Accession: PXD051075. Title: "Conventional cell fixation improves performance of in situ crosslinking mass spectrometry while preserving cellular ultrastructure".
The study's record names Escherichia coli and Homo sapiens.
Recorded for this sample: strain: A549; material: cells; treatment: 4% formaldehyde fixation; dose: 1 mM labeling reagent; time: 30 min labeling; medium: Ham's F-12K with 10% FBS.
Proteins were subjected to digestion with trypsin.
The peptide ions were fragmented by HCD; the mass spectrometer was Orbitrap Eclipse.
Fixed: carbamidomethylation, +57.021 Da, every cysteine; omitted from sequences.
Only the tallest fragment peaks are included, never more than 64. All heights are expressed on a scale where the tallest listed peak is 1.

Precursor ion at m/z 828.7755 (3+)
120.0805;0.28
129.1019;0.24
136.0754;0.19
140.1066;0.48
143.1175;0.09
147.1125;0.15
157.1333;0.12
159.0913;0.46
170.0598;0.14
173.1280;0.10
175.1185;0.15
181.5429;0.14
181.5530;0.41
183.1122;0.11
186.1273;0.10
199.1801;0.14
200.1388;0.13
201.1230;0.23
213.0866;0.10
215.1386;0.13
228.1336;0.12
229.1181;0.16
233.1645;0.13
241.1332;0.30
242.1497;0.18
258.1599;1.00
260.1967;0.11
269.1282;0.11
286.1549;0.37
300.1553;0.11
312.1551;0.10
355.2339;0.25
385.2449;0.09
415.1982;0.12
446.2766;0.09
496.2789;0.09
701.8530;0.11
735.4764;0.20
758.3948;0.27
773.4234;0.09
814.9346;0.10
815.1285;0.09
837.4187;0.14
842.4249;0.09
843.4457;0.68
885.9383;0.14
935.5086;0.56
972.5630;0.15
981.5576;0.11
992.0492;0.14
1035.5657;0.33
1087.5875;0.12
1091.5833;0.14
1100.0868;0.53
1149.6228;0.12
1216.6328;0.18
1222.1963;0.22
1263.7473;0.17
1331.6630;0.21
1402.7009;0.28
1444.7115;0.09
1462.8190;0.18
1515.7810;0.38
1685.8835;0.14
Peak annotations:
y1: 147.1125
y2: 260.1967
y3: 446.2766
y8: 972.5630
y9: 1087.5875
y10: 1216.6328
y11: 1331.6630
y12: 1402.7009
y12++: 701.8530
y13: 1515.7810
y13++: 758.3948
y14++: 814.9346
y15: 1685.8835
y15++: 843.4457
y16++: 935.5086
y17++: 992.0492
y18++: 1035.5657
y19++: 1100.0868
y20++: 1149.6228
b2: 286.1549
b3: 415.1982
y1-H2O: 129.1019
y19-NH3++: 1091.5833
a2: 258.1599
int(SL-CO): 173.1280
int(SL-H2O): 183.1122
int(SL): 201.1230
int(VE): 229.1181
int(K[Propionyl]G): 242.1497
int(LAD): 300.1553
int(LK[Propionyl]G): 355.2339
int(SLK[Propionyl]): 385.2449
imm. W: 159.0913
First choice: WVESLK[Propionyl]GILADEDSSRPVWLK
How sure: 0.90
Could also be: none close
Molecular formula: C114H178N28O34
Precursor mass error: -0.5 ppm
Cleavages seen: 16 of 20
Protein match: Fatty acid synthase (FASN, P49327)
Protein's organism: Homo sapiens
Observed mass: 2483.305 Da